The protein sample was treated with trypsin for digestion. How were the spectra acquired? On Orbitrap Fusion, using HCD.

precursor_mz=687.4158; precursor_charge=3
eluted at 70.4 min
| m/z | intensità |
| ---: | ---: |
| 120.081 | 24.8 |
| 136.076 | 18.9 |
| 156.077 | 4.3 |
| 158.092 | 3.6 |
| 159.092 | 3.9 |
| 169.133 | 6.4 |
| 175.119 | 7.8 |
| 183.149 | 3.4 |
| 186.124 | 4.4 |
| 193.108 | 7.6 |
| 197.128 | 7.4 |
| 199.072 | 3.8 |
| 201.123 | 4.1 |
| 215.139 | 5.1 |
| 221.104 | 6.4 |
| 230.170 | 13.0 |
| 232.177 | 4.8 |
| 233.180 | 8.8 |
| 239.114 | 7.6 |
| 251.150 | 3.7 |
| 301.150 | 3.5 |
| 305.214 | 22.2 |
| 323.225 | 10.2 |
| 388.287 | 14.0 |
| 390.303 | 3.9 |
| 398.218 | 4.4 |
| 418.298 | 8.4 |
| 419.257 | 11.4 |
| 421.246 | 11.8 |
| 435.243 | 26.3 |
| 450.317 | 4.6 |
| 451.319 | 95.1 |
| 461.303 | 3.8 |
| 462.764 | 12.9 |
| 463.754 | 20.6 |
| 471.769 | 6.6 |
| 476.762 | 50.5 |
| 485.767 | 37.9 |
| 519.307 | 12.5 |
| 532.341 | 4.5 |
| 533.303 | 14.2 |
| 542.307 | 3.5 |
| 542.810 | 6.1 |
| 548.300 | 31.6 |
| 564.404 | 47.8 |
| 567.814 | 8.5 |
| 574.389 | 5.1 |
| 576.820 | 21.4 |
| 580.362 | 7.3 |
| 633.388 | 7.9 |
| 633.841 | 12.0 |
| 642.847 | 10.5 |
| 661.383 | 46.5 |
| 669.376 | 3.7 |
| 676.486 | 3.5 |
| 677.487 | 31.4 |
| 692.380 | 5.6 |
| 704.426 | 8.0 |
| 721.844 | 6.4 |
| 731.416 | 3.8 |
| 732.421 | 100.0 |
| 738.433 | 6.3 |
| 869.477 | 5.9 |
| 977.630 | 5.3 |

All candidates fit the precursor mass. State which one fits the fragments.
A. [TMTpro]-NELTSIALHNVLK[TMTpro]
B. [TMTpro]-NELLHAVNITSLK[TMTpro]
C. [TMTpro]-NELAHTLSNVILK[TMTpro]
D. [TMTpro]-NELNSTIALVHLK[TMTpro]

(C)
b and y ion matches: 5 for A, 5 for B, 14 for C and 5 for D.

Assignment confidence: 0.99
Ions assigned:
197.13 → int. TL-H2O
201.12 → int. LS
215.14 → int. TL
221.10 → int. HT-H2O
239.11 → int. HT
301.15 → int. SNV
305.21 → cleaved tag
419.26 → b1
435.24 → b5²⁺
451.32 → y1
476.76 → b6-H2O²⁺
485.77 → b6²⁺
533.30 → b7-H2O²⁺
542.31 → b7²⁺
548.30 → b2
564.40 → y2
576.82 → b8-H2O²⁺
633.39 → a3
633.84 → b9-H2O²⁺
642.85 → b9²⁺
661.38 → b3
677.49 → y3
692.38 → b10²⁺
704.43 → a4
732.42 → b4
869.48 → b5
977.63 → y6